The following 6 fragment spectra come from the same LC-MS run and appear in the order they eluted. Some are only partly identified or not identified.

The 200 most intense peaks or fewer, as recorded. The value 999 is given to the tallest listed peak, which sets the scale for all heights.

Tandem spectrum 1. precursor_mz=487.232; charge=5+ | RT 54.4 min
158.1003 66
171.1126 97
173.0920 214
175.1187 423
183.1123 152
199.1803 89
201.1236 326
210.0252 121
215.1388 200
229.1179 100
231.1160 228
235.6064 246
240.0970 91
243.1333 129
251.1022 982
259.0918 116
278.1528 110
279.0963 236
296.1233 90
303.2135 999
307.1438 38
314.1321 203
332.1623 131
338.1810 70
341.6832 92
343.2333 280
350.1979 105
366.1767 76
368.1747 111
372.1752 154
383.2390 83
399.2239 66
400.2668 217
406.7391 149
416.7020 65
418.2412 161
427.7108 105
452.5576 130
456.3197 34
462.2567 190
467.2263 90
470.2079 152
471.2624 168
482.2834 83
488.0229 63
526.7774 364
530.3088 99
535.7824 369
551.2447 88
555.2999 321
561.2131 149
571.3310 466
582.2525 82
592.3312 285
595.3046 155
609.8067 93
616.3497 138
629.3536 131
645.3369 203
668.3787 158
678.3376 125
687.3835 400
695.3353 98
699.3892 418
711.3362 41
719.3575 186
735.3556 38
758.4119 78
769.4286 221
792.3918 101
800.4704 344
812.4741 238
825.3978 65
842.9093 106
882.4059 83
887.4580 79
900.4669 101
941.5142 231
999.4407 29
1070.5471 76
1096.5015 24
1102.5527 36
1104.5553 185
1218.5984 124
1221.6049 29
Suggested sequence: MVTC(cam)SAPTDIHNGFMTIHDKR as its M+1 isotope - 99%
Mods: carbamidomethylation on C4
Formula: C102H163N31O32S3
Protein: Beta-2-glycoprotein 1 (LOC106564885, A0A1S3L7B6)
Precursor neutral mass: 2431.124 Da (M+1 peak)
Order taken from the database: M1-V2, C4-P7, D9-I10, G13-F14
Interpreted peaks: 175.12: y1, 231.12: b2, 278.15: y4 2+, 296.12: internal PTD-H2O, 303.21: y2, 314.13: internal PTD, 332.16: b3, 366.18: internal DIH, 418.24: y3, 452.56: y11 3+, 467.23: internal TDIH, 555.30: y4, 561.21: b5-H2O, 609.81: y10 2+, 668.38: y5, 678.34: y11 2+, 769.43: y6, 792.39: y13 2+, 842.91: y14 2+, 900.47: y7, 1104.56: y9, 1218.60: y10

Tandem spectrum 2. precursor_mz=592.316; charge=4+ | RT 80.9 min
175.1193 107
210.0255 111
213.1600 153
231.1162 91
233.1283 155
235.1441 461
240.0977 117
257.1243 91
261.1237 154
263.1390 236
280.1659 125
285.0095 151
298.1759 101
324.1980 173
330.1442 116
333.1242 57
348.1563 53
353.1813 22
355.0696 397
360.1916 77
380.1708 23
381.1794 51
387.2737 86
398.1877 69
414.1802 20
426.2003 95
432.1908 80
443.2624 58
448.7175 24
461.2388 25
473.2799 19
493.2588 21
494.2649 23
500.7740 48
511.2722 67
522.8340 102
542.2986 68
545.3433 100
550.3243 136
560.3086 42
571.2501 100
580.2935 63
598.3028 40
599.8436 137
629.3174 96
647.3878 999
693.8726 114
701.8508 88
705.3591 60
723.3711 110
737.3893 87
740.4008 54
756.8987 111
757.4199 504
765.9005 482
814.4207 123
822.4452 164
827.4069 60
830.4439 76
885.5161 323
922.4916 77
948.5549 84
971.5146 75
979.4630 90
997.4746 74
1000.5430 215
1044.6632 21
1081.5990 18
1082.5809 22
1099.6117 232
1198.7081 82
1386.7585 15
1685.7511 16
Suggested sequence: SEMHPLPSSSIVPLALHQHQR as its M+2 isotope - 60% / something else - 40%
Precursor neutral mass: 2365.235 Da (M+2 peak)
Interpreted peaks: 175.12: y1, 353.18: y5 2+, 599.84: y10 2+, 705.36: y5, 830.44: b16 2+, 1000.54: y18-NH3 2+, 1082.58: y9-NH3, 1099.61: y9

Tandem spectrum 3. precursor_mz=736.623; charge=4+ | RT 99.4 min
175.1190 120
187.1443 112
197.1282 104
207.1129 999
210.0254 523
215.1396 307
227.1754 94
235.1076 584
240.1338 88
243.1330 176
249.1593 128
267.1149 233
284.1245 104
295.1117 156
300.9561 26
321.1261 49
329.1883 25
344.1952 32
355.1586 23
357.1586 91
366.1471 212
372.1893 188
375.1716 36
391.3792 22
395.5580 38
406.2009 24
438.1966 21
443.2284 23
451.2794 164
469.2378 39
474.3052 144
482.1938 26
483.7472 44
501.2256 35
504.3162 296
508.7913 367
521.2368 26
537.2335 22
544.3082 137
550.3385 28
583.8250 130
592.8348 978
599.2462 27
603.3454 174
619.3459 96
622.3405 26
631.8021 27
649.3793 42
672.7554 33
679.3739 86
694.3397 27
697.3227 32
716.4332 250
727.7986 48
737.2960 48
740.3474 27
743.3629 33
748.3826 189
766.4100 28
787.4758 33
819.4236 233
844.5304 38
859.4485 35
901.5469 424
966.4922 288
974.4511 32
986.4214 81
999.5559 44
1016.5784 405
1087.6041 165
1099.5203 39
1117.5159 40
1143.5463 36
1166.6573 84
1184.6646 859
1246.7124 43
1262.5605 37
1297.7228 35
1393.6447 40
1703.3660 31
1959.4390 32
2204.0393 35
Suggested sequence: SFMYIEKDQEC(cam)LTIPAN(deam)GKIESVLR as its M+1 isotope - 90%
Mods: carbamidomethylation on C11 and deamidation on N17
Formula: C129H208N32O42S2
Protein: Plasminogen (LOC106571394, A0A1S3MAB2)
Precursor neutral mass: 2942.463 Da (M+1 peak)
Order taken from the database: S1-F2, Y4-T13, S22-L24
Interpreted peaks: 175.12: y1, 187.14: internal LT-CO, 197.13: internal LT-H2O, 207.11: a2, 215.14: internal LT, 235.11: b2, 243.13: internal IE, 267.11: internal MY-CO, 284.12: internal PAN(deam), 295.11: internal MY, 357.16: internal C(cam)LT-H2O, 366.15: b3, 372.19: internal KDQ, 375.17: internal C(cam)LT, 395.56: y11 3+, 451.28: y8 2+, 469.24: internal PAN(deam)GK, 474.31: y4, 508.79: y9 2+, 544.31: y10 2+, 583.83: y11-H2O 2+, 592.83: y11 2+, 603.35: y5, 649.38: y12 2+, 716.43: y6, 844.53: y7, 901.55: y8, 999.56: y9-NH3, 1016.58: y9, 1087.60: y10, 1166.66: y11-H2O, 1184.66: y11

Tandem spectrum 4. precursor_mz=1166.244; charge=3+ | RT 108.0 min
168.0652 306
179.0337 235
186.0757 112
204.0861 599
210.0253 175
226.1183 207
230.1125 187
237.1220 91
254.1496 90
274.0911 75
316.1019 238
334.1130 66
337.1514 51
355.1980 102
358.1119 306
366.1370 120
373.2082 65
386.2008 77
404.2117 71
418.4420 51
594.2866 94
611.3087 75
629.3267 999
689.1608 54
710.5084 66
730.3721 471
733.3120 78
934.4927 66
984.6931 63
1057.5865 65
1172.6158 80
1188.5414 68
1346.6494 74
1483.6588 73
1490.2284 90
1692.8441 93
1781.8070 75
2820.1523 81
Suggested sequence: ASITQQLDNGFSLETTLDNKM(ox)DTLLTPQEQK as its M+1 isotope - 45% / ASITQQLDN(deam)GFSLETTLDNKM(ox)DTLLTPQEQK - 10% / something else - 45%
Either deamidation, or the instrument picked a heavier isotope.
Precursor neutral mass: 3495.710 Da (M+1 peak)
Interpreted peaks (top candidate): 254.15: b3-H2O, 355.20: b4-H2O, 373.21: b4, 386.20: y3-H2O, 404.21: y3, 611.31: b6-H2O, 629.33: b6, 730.37: y6, 1057.59: y9, 1172.62: y10

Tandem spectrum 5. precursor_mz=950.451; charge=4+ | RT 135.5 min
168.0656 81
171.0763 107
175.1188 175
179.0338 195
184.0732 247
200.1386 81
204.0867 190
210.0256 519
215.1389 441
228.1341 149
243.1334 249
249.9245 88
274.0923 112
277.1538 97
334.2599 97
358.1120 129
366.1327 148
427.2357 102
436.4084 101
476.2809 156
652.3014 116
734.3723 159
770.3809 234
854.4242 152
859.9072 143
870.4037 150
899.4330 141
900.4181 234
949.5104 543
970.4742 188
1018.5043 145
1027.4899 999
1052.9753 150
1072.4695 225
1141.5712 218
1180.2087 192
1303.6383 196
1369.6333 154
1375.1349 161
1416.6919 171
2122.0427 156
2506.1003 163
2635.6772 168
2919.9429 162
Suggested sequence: LEQSYDLIDNLKEMGLTDLFEEKGDFTGMTSEK as its M+2 isotope - 50% / LEQSYDLIDN(deam)LKEMGLTDLFEEKGDFTGMTSEK as its M+1 isotope - 5% / something else - 45%
Either deamidation, or the instrument picked a heavier isotope.
Precursor neutral mass: 3797.775 Da (M+2 peak)
Interpreted peaks (top candidate): 215.14: a2, 243.13: b2, 366.13: internal SYD, 652.30: y6, 859.91: y15 2+, 900.42: y8, 1072.47: y10, 1303.64: y23 2+

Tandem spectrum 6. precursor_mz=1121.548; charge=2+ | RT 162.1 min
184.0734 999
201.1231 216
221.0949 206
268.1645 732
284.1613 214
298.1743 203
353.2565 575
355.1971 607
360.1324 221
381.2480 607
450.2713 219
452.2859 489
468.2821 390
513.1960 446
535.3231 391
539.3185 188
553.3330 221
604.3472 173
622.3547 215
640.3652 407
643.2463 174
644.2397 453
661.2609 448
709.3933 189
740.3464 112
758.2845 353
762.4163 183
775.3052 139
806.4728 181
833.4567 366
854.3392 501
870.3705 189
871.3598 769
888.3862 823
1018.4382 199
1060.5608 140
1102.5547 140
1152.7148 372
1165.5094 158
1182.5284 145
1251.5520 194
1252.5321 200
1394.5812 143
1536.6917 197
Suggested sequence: ANTENMNIFFSPLGIATSLAM - 90%
Mods: none
Formula: C99H156N24O31S2
Protein: Alpha-1-antitrypsin homolog (LOC106608112, A0A1S3SAE4)
Precursor neutral mass: 2241.081 Da
Order taken from the database: A1-M6, S11-G14, I15-L19, A20-M21
Interpreted peaks: 221.09: y2, 268.16: internal PLG, 298.17: internal SPL, 355.20: internal SPLG, 360.13: internal NMN, 381.25: internal PLGI, 452.29: internal PLGIA, 513.20: b5-NH3, 553.33: internal PLGIAT, 643.25: b6-H2O, 644.24: b6-NH3, 661.26: b6, 758.28: b7-NH3, 775.31: b7, 870.37: b8-H2O, 871.36: b8-NH3, 888.39: b8, 1018.44: b9-NH3, 1060.56: y11, 1165.51: b10-NH3, 1182.53: b10, 1251.55: b11-H2O, 1252.53: b11-NH3, 1536.69: b14

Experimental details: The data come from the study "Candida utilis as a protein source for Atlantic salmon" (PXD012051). Source species: Salmo salar. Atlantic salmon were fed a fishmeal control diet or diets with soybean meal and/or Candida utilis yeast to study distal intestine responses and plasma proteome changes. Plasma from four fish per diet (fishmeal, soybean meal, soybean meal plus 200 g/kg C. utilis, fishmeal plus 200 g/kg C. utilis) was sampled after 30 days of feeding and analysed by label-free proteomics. Sample conditions: material: blood plasma. Digestion of the proteins employed trypsin. Instrument of acquisition: Q Exactive.